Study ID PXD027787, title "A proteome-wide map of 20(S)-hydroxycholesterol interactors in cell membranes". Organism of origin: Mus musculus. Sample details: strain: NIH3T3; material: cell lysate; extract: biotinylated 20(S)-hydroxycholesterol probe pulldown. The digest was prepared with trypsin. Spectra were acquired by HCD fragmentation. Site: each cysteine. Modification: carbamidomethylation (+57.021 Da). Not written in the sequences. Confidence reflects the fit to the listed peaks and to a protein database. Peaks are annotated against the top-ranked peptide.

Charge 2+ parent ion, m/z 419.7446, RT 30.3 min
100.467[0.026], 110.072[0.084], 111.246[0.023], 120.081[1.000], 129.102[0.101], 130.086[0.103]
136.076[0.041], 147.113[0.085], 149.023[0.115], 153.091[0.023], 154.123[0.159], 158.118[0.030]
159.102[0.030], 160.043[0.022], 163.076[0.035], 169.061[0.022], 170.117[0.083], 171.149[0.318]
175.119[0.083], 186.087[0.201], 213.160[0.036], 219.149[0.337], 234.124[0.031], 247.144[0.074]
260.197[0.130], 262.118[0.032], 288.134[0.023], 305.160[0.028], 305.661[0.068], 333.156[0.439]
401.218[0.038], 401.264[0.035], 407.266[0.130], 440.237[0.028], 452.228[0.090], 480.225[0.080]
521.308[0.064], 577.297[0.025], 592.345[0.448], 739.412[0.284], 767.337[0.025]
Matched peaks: 120.081 -> Imm-F, 129.102 -> y1-H2O, 130.086 -> y1-NH3, 147.113 -> y1, 186.087 -> int AN, 219.149 -> a2, 234.124 -> int NF-CO, 247.144 -> b2, 260.197 -> y2, 262.118 -> int NF, 333.156 -> int FAN, 407.266 -> y3, 480.225 -> int FANF, 521.308 -> y4, 592.345 -> y5, 739.412 -> y6
Top hit: VFANFLK (secure)
Modified residues: none
Formula: C42H63N9O9
Calculated monoisotopic mass: 837.4749 Da
Error: -0.3 ppm
Matched intensity: 70%
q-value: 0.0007
Organism: Mus musculus
Observed mass: 837.475 Da
Stretches of unproven order: none